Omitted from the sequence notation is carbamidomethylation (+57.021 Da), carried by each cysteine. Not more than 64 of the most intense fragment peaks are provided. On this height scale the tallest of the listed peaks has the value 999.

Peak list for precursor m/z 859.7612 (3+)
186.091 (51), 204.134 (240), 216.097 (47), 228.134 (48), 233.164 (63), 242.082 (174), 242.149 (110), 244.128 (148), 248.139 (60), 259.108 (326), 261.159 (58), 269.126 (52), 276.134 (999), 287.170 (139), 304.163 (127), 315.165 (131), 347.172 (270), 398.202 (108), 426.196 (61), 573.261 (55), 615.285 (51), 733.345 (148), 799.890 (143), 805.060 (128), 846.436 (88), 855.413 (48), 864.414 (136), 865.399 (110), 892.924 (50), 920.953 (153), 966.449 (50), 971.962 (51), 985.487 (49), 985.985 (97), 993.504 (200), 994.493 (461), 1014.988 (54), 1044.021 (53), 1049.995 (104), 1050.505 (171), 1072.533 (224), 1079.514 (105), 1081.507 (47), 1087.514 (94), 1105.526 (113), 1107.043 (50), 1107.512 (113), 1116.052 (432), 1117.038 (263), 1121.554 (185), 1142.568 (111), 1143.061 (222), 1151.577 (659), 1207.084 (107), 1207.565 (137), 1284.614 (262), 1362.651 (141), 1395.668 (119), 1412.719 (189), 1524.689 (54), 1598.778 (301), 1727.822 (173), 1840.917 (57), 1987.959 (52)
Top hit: FQASGVFLEGEKYQFLREEDGK
Estimated confidence: 99%
Runners-up: -
Modified residues: none | Cleavages seen: 15 of 21 | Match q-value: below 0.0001 | Taxon: Dreissena polymorpha | Measured neutral mass: 2576.262 Da
Peak identities: y2 204.13 | int ASG 216.10 | int FL-CO 233.16 | int SGV 244.13 | a2 248.14 | b2-NH3 259.11 | int FL 261.16 | b2 276.13 | int GVF 304.16 | int GEK 315.17 | b3 347.17 | b6-NH3 573.26 | y6 733.35 | y13++ 799.89 | y7 846.44 | y14-H2O++ 855.41 | y14++ 864.41 | y15++ 920.95 | y16-H2O++ 985.49 | y16-NH3++ 985.99 | y8 993.50 | y16++ 994.49 | y17++ 1044.02 | y18++ 1072.53 | y19-H2O++ 1107.04 | y19++ 1116.05 | y9 1121.55 | y20-H2O++ 1142.57 | y20-NH3++ 1143.06 | y20++ 1151.58 | b21-H2O++ 1207.08 | b21-NH3++ 1207.57 | y10 1284.61 | y11-NH3 1395.67 | y11 1412.72 | y13 1598.78 | y14 1727.82 | y15 1840.92 | y16 1987.96

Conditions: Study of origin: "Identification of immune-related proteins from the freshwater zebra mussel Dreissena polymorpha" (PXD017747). The sample comes from Dreissena polymorpha. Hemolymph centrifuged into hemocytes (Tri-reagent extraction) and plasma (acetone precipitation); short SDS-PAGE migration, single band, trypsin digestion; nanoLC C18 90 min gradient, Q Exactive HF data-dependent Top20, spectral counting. The proteins had been digested by trypsin. Data were collected on Q Exactive HF.